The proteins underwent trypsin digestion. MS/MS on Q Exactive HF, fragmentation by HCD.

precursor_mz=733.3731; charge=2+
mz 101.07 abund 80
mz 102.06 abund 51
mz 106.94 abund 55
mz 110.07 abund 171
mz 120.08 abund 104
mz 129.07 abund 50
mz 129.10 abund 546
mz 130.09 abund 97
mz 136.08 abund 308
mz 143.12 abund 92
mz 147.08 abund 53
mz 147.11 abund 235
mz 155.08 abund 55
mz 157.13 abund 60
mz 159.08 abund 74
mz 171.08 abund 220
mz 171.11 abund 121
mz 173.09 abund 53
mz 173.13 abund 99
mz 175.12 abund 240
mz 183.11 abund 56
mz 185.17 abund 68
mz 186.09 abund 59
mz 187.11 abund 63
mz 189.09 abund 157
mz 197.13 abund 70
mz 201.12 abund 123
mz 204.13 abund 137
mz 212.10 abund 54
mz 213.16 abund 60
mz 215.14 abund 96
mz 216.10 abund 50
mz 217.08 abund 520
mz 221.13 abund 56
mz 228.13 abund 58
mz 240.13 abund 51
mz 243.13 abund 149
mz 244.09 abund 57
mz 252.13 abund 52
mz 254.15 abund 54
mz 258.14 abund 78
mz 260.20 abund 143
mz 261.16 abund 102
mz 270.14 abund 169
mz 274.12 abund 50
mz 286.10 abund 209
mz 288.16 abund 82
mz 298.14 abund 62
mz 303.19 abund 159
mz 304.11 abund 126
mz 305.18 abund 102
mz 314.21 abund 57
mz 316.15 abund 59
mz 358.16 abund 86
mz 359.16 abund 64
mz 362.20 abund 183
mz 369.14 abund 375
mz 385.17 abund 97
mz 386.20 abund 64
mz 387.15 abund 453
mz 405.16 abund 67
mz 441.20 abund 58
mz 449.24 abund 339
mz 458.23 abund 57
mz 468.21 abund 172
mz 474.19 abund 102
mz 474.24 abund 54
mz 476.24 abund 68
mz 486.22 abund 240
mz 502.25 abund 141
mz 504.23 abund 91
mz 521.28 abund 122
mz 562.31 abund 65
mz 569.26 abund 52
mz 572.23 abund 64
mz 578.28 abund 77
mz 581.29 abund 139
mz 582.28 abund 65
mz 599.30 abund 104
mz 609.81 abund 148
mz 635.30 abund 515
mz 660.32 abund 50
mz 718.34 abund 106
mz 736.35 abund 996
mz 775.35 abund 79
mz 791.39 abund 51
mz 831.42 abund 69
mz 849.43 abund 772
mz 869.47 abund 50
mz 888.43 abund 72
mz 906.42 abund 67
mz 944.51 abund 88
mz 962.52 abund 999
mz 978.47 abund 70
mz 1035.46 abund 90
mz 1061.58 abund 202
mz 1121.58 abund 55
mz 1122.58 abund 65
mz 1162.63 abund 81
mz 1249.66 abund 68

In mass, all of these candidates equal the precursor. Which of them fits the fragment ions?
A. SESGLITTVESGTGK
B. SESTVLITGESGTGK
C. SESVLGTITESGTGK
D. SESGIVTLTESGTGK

Candidate B.

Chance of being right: 99%
Peak identities: Imm-E (102.06), y1-H2O (129.10), y1-NH3 (130.09), y1 (147.11), internal-TG (159.08), internal-TV-CO (173.13), internal-TV-H2O (183.11), internal-VL-CO (185.17), y2-NH3 (187.11), a2 (189.09), internal-IT-H2O (197.13), internal-TV (201.12), y2 (204.13), internal-VL (213.16), internal-IT (215.14), internal-GTG (216.10), b2 (217.08), b3-H2O (286.10), y3-NH3 (288.16), b3 (304.11), y3 (305.18), internal-TVL (314.21), y4 (362.20), b4-H2O (387.15), b4 (405.16), y5 (449.24), a5 (476.24), b5-H2O (486.22), b5 (504.23), y6 (578.28), b6-H2O (599.30), y7 (635.30), y8-H2O (718.34), y8 (736.35), y9-H2O (831.42), y9 (849.43), y10-H2O (944.51), y10 (962.52), y11 (1061.58), y12 (1162.63), y13 (1249.66)